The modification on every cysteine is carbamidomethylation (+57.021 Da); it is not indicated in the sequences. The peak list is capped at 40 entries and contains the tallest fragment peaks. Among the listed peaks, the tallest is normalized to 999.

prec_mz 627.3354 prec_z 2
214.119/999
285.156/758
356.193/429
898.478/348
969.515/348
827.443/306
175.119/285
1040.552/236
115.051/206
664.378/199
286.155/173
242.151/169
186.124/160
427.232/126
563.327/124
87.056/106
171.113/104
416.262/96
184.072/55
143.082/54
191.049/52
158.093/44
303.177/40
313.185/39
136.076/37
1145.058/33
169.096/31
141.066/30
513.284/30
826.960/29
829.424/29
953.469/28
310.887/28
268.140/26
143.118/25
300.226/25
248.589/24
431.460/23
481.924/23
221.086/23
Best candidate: [Carbamyl]-AVAAAYTFLQR
Certainty: confident, 99%
Not ruled out: none
Backbone bonds with an ion: 10 of 10; Protein: Endoplasmic reticulum protein SC65 (P3H4, Q92791); Protein's organism: Homo sapiens
Peak annotations:
87.056,a1
115.051,b1
136.076,imm Y
143.082,internal AA
143.118,internal VA-CO
158.093,y1-NH3
171.113,internal VA
175.119,y1
186.124,a2
214.119,b2
242.151,internal LQ
285.156,b3
303.177,y2
313.185,internal VAAA
356.193,b4
416.262,y3
427.232,b5
563.327,y4
664.378,y5
827.443,y6
898.478,y7
969.515,y8
1040.552,y9

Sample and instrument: The sample was prepared from Homo sapiens. Conditions of this sample: material: lung tissue; clinical group: lung squamous cell carcinoma tumor; method: label-free LC-MS/MS, Q Exactive, basic reversed-phase fractionation; fraction: bRPLC fraction 03. The digest was prepared with trypsin. Precursor fragmentation: HCD.